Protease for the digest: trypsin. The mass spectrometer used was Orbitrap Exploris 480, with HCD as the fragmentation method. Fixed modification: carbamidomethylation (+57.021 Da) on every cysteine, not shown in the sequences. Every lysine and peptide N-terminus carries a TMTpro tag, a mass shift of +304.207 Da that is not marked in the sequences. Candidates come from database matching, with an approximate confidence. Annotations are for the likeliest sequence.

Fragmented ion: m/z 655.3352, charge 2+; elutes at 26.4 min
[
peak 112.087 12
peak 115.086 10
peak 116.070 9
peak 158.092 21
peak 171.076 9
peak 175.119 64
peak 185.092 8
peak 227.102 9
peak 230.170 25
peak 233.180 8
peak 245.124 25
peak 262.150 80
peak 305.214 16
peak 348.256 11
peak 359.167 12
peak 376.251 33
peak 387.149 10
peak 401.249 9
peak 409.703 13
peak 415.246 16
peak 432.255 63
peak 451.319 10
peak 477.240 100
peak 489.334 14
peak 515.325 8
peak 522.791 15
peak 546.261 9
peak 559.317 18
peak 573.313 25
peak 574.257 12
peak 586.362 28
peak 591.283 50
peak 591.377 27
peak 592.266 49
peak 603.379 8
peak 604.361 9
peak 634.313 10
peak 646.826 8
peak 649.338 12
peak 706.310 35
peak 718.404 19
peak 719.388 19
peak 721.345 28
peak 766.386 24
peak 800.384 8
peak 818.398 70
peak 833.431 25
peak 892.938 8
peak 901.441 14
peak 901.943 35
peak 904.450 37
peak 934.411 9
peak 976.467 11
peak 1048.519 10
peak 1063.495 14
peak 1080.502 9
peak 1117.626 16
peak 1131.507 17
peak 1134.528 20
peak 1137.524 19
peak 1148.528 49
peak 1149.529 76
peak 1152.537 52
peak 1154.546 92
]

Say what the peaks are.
[(175.12, "y1 +R"), (262.15, "y2 +S"), (477.24, "y4 +NT"), (591.28, "y5 +N"), (706.31, "y6 +D"), (604.36, "b3 +VEA"), (719.39, "b4 +D"), (833.43, "b5 +N"), (1048.52, "b7 +NT"), (158.09, "y1-NH3"), (245.12, "y2-NH3"), (574.26, "y5-NH3"), (646.83, "precursor-NH3 2+"), (112.09, "imm. R-NH3"), (305.21, "whole tag")]

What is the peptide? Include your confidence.
VEADNNTSR (95%)

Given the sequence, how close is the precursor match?
The calculated value is m/z 655.3370, and the resulting error is -2.7 ppm.

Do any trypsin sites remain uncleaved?
No missed cleavages.